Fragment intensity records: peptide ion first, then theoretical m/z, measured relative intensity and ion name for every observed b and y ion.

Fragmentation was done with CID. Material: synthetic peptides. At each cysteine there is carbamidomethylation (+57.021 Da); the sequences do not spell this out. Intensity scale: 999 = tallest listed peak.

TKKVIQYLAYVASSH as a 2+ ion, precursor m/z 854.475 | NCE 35
243.109 18 y2
330.141 106 y3
358.245 64 b3
401.178 217 y4
424.219 10 y8++
431.263 4 b7++
457.313 169 b4
500.246 200 y5
523.324 7 b9++
570.397 245 b5
604.856 18 b10++
626.322 8 y11++
654.390 41 b11++
663.310 415 y6
689.908 41 b12++
698.456 227 b6
733.424 42 b13++
734.347 474 y7
739.904 999 y13++
776.940 61 b14++
803.951 72 y14++
847.431 98 y8
861.519 80 b7
974.603 369 b8
1010.494 513 y9
1045.641 367 b9
1138.553 462 y10
1208.704 317 b10
1251.637 779 y11
1307.772 416 b11
1350.705 395 y12
1378.809 253 b12
1465.841 145 b13
1478.800 99 y13
1552.873 218 b14

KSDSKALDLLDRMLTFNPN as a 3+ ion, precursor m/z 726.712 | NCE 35
216.134 1 b2
230.114 83 y2
309.166 3 b6++
331.161 4 b3
344.156 45 y3
365.708 1 b7++
418.193 1 b4
423.222 5 b8++
479.764 3 b9++
491.225 10 y4
496.753 1 y8++
536.306 4 b10++
546.288 4 b5
554.266 2 y9++
592.273 55 y5
610.808 2 y10++
617.325 1 b6
667.350 4 y11++
671.870 19 b12++
705.357 11 y6
730.409 2 b7
737.390 20 b13++
793.932 280 b14++
816.924 2 y14++
836.397 12 y7
844.456 108 b15++
845.436 32 b8
880.972 3 y15++
917.990 346 b16++
924.488 16 y16++
958.520 13 b9
975.012 999 b17++
982.001 2 y17++
992.498 5 y8
1023.538 20 b18++
1025.517 25 y18++
1071.604 1 b10
1107.525 3 y9
1186.631 4 b11
1220.609 2 y10
1333.693 1 y11
1342.733 1 b12
1473.773 1 b13
1561.804 1 y13
1586.857 1 b14

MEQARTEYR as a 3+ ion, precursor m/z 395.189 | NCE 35
175.119 5 y1
234.116 14 y3++
261.090 144 b2
284.640 1 y4++
308.647 19 b5++
338.182 88 y2
362.690 24 y5++
398.209 1 y6++
423.692 18 b7++
460.186 8 b4
462.238 569 y7++
467.225 7 y3
505.224 1 b8++
526.760 999 y8++
568.273 17 y4
616.287 1 b5
717.335 1 b6